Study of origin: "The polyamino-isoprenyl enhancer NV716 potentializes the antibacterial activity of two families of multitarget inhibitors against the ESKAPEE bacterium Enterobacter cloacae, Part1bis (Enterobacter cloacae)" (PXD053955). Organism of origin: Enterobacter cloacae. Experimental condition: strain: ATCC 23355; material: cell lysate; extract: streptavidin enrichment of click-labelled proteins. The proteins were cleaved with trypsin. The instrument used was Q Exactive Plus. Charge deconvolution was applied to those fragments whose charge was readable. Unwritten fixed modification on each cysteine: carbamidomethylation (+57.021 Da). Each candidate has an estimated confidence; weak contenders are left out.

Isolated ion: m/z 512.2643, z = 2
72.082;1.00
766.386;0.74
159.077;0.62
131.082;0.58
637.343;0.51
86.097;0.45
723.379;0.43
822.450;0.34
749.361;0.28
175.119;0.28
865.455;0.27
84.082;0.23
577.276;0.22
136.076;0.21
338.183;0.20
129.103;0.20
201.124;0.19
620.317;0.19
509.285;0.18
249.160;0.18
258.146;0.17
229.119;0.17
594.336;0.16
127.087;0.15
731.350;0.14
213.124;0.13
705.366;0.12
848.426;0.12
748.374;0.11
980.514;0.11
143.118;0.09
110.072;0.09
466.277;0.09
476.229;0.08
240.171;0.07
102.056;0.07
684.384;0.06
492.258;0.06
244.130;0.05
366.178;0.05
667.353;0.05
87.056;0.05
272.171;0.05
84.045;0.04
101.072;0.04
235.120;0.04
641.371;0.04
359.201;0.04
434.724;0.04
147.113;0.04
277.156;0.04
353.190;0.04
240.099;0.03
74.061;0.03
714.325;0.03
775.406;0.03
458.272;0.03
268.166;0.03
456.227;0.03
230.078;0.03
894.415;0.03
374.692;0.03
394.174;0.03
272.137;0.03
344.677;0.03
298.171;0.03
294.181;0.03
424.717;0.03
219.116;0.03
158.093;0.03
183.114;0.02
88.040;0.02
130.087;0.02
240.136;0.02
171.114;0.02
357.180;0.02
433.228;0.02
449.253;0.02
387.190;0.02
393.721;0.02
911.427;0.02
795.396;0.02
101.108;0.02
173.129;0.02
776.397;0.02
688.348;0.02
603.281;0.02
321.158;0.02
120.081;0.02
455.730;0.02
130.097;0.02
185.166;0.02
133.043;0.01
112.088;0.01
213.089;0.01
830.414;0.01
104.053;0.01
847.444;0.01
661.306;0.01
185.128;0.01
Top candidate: SAVEQK[Carbamyl]YR, 90%
Mods: carbamylation on K6
Molecular formula: C43H70N14O15
Precursor error: -0.4 ppm
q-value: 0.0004
Neutral mass: 1022.514 Da
What each peak is: 72.082 is imm V, 84.045 is imm E-18, 101.072 is imm Q, 102.056 is imm E, 112.088 is imm R-17, 131.082 is a2, 136.076 is imm Y, 143.118 is int(AV-28), 158.093 is y1-17, 159.077 is b2, 171.114 is int(AV), 175.119 is y1, 201.124 is int(VE-28), 229.119 is int(VE), 240.136 is b3-18, 258.146 is b3, 321.158 is y2-17, 338.183 is y2, 357.180 is int(VEQ), 374.692 is y5-18(2+), 387.190 is b4, 424.717 is y6-17(2+), 433.228 is y6(2+), 492.258 is y3-17, 509.285 is y3, 620.317 is y4-17, 637.343 is y4, 748.374 is y5-18, 749.361 is y5-17, 766.386 is y5, 847.444 is y6-18, 848.426 is y6-17, 865.455 is y6